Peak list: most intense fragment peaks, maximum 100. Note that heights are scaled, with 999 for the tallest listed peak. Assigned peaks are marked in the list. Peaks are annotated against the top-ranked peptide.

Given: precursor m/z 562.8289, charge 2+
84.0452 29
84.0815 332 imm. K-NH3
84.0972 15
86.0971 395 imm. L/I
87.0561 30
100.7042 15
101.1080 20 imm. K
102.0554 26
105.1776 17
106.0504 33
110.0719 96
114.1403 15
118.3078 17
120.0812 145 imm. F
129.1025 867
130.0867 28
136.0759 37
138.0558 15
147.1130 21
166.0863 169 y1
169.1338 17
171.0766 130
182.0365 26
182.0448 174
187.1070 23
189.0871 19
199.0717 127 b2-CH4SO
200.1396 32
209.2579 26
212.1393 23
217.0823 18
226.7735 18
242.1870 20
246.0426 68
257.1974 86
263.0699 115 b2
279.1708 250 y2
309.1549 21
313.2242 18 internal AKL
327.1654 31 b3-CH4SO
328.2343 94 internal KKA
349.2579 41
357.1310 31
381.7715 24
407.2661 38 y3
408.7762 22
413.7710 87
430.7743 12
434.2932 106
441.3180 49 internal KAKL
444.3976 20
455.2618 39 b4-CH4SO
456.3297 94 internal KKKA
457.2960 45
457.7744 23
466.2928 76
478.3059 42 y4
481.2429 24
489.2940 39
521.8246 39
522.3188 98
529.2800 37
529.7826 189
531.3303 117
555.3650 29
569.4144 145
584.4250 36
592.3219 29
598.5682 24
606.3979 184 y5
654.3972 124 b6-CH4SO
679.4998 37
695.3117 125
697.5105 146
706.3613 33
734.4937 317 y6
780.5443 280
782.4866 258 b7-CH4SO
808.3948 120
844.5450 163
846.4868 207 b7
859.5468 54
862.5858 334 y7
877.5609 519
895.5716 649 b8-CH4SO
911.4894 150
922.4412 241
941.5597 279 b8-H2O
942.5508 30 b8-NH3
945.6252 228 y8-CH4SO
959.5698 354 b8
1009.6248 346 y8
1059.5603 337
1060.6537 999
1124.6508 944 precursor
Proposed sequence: DM[Oxidation]KKKAKLF, probability 99%
Modified residues: oxidation on M2; Elemental formula: C51H89N13O13S; Error: +0.8 ppm; Bonds covered: 8 of 8; Protein match: Actin-binding LIM protein 1 (ABLIM1, O14639); Protein positions: 770-778; Organism: Homo sapiens; Precursor neutral mass: 1123.643 Da; Stretches of unproven order: none

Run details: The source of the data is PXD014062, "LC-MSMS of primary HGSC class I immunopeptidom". Sample origin: Homo sapiens. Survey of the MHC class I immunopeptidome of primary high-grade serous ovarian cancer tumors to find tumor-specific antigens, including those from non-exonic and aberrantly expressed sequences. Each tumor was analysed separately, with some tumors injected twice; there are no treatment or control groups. Prep note: protease digestion skipped. Source instrument: Q Exactive HF.